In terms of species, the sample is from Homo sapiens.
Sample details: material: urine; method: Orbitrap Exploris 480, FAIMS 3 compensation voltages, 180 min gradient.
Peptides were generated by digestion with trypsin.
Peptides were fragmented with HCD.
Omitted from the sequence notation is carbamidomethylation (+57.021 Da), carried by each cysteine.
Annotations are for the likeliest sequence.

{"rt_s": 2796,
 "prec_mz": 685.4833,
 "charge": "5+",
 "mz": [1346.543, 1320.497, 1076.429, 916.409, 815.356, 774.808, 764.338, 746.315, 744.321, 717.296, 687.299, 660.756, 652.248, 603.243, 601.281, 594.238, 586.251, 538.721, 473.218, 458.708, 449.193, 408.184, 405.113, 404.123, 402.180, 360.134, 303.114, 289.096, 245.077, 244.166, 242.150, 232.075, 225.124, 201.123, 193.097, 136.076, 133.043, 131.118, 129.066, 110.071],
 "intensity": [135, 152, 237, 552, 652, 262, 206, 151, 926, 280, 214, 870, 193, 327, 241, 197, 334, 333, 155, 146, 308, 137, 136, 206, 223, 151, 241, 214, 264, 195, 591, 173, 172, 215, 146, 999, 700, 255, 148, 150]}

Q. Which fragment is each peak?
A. 110.071 [imm. H] | 129.066 [internal AG] | 133.043 [imm. C(cam)] | 136.076 [imm. Y] | 225.124 [b2-NH3] | 232.075 [internal CA] | 242.150 [b2] | 245.077 [internal DE] | 289.096 [internal QC] | 303.114 [internal CAA] | 360.134 [internal QCA] | 402.180 [b3] | 404.123 [internal CQD] | 408.184 [y7++] | 449.193 [y3] | 458.708 [y8++] | 473.218 [b4] | 538.721 [y9++] | 586.251 [y4] | 594.238 [y10-H2O++] | 601.281 [b6] | 603.243 [y10++] | 652.248 [y11-NH3++] | 660.756 [y11++] | 687.299 [y5] | 717.296 [y12++] | 744.321 [y6] | 764.338 [b7] | 774.808 [y13++] | 815.356 [y7] | 916.409 [y8] | 1076.429 [y9] | 1320.497 [y11]

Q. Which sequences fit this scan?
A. IQCAAGYEQSEHNVCQDIDECTAGTHNCR
Confidence: 0.99

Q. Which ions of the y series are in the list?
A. y3, y4, y5, y6, y7, y8, y9, y10, y11, y12 and y13.

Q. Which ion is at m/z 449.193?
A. The ion at m/z 449.193 is y3, corresponding to the last 3 residues (NCR), charge 1+.